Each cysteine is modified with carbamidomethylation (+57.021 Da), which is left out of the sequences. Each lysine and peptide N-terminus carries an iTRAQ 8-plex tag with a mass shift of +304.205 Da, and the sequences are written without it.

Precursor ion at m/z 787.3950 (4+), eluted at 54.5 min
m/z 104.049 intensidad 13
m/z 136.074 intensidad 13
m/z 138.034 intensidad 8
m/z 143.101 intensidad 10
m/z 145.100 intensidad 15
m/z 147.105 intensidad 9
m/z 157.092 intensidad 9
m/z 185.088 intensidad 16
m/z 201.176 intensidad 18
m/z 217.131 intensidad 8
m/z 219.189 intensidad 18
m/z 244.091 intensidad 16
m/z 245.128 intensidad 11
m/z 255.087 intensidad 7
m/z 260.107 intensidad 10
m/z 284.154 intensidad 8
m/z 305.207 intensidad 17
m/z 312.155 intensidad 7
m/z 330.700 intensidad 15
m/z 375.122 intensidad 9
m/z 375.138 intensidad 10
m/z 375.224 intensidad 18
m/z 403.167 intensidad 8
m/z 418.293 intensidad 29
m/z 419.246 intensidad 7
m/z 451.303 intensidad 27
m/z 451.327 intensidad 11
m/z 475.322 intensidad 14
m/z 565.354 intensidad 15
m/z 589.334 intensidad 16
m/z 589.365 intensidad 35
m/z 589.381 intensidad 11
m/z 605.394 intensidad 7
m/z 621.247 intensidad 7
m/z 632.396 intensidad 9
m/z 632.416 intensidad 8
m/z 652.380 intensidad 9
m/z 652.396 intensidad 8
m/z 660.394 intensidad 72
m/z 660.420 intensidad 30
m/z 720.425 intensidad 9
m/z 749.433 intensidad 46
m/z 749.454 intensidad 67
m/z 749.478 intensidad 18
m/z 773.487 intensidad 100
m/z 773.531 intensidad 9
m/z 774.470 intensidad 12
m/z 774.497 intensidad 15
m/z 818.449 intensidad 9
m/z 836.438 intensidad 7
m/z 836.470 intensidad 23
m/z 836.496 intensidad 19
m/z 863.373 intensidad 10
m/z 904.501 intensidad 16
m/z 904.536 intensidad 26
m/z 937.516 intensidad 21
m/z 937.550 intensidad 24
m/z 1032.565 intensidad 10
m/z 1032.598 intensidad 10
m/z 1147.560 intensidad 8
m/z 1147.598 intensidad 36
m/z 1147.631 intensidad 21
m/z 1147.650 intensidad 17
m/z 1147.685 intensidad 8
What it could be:
1. LGNALMQDPSMSSMLESLTSPSNK - 0.99
Elemental formula: C118[13C]14H224N34[15N]2O45S3
Error: -13.0 ppm
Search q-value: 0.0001
Observed mass: 3145.551 Da
Annotated peaks: 104.049 -> imm(M), 244.091 -> QD internal, 245.128 -> LM internal, 260.107 -> MQ internal, 375.224 -> y4 2+, 418.293 -> b1, 451.327 -> y1, 475.322 -> b2, 565.354 -> y2, 589.365 -> b3, 632.396 -> a4, 652.396 -> y3, 660.394 -> b4, 749.454 -> y4, 773.487 -> b5, 818.449 -> y5-H2O, 836.470 -> y5, 904.536 -> b6, 937.516 -> y6, 1032.565 -> b7, 1032.598 -> y7-H2O, 1147.598 -> b8

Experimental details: The sample was obtained from Arachis hypogaea. The digesting enzyme was trypsin. Which instrument? TripleTOF 5600.